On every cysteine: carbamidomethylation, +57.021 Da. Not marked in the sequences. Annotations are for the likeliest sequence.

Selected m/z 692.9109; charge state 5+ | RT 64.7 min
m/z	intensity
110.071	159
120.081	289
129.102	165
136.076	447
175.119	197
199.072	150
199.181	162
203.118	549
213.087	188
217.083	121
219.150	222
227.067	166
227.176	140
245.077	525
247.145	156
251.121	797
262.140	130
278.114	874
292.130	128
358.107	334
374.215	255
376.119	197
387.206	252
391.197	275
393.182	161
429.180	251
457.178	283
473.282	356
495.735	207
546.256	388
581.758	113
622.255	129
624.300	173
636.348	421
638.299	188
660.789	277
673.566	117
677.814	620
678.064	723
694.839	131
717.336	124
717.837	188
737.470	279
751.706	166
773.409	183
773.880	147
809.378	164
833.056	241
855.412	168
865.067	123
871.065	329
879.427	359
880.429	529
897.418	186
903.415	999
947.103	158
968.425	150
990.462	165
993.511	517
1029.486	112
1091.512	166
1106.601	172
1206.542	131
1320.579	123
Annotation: y1 +R = 175.119; y4 +GAA = 374.215; y5 +V = 473.282; y6 +Y = 636.348; y7 +H = 773.409; y7 2+ = 387.206; y9 +GC = 990.462; y9 2+ = 495.735; y10 +T = 1091.512; y10 2+ = 546.256; y11 +D = 1206.542; y12 +N = 1320.579; y12 2+ = 660.789; y13 2+ +L = 717.336; y14 2+ +I = 773.880; y15 2+ +Y = 855.412; y22 3+ = 871.065; y23 3+ +P = 903.415; y24 3+ +M = 947.103; b2 +ED = 245.077; b3 +M = 376.119; b5 +VF = 622.255; b2-H2O = 227.067; b3-H2O = 358.107; b4-H2O = 457.178; a2 = 217.083; int(IL-CO) = 199.181; int(PD) = 213.087; int(VF-CO) = 219.150; int(IL) = 227.176; int(VF) = 247.145; int(YVGA) = 391.197; imm(H) = 110.071; imm(F) = 120.081; imm(Y) = 136.076; y13 2+ isotope = 717.837
Match: EDMVFMPDEDERKEYILNDTGCHYVGAAR
Confidence in the match: 99%
Runners-up: nothing close
Formula: C147H222N40O51S3 | Bond coverage: 17 of 28 | Protein: Protein-glutamine gamma-glutamyltransferase 4 (TGM4, P49221) | Residues: 144-172

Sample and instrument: The biological source of the sample is Homo sapiens. Recorded for this sample: clinical group: histologically normal; time: adult; material: prostate; extract: SDS-PAGE gel protein fractionation; method: gel fractionation, LTQ Orbitrap Elite; fraction: 10. Enzymatic digestion was performed using trypsin. Peptides were fragmented with HCD.